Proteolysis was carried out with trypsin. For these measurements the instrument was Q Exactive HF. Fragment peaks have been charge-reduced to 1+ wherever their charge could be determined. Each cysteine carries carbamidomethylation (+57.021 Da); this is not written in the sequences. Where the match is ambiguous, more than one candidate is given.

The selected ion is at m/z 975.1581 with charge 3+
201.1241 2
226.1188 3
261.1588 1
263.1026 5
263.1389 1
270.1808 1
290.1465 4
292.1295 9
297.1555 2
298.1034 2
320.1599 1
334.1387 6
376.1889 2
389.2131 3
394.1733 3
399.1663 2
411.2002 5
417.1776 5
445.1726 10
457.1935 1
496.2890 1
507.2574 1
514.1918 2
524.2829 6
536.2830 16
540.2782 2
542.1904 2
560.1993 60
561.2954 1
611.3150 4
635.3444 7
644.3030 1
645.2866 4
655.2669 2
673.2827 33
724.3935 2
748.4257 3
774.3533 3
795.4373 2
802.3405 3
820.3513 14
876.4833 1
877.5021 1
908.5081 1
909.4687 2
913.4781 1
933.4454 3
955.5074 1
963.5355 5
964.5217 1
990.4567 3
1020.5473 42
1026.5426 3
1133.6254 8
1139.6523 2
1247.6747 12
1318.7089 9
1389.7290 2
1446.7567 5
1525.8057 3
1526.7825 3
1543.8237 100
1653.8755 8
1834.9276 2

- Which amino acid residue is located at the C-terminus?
  R, arginine.

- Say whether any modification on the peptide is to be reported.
  Yes, as follows: cyclisation to pyroglutamate on the N-terminus.

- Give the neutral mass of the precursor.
  With 1.00728 as the proton mass, (m/z − 1.00728) × 3 = 2922.452 Da.

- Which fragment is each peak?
  - y2, 290.1465
- y3, 389.2131
- y4, 536.2830
- y5, 635.3444
- y6, 748.4257
- y7, 876.4833
- y8, 963.5355
- y9, 1020.5473
- y10, 1133.6254
- y11, 1247.6747
- y12, 1318.7089
- y14, 1446.7567
- y15, 1543.8237
- y17, 1834.9276
- b3, 298.1034
- b4, 445.1726
- b5, 560.1993
- b6, 673.2827
- b7, 820.3513
- b8, 933.4454
- b9, 990.4567
- y15-H2O, 1525.8057
- y15-NH3, 1526.7825
- y16-H2O, 1653.8755
- y17-NH3 2+, 909.4687
- b5-H2O, 542.1904
- b6-H2O, 655.2669
- b7-H2O, 802.3405
- a4, 417.1776
- a6, 645.2866
- int(QP), 226.1188
- int(LF), 261.1588
- int(FD), 263.1026
- int(VY), 263.1389
- int(LGV), 270.1808
- int(YQ), 292.1295
- int(PGAA), 297.1555
- int(GVY), 320.1599
- int(DAF), 334.1387
- int(FDL), 376.1889
- int(PGAAN), 411.2002
- int(PGAANI), 524.2829

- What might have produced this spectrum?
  {"(pyro)-QDAFDLFLGVYQPGAANIGSQLVFVDR": "99%"}

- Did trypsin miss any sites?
  No missed cleavages.

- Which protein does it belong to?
  SAC domain-containing protein (SMACR_01583, A0A8S9A2D9), residues 563 to 589.

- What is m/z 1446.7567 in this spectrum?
  Ion y14 is the peak at m/z 1446.7567: the last 14 residues (GAANIGSQLVFVDR), charge 1+.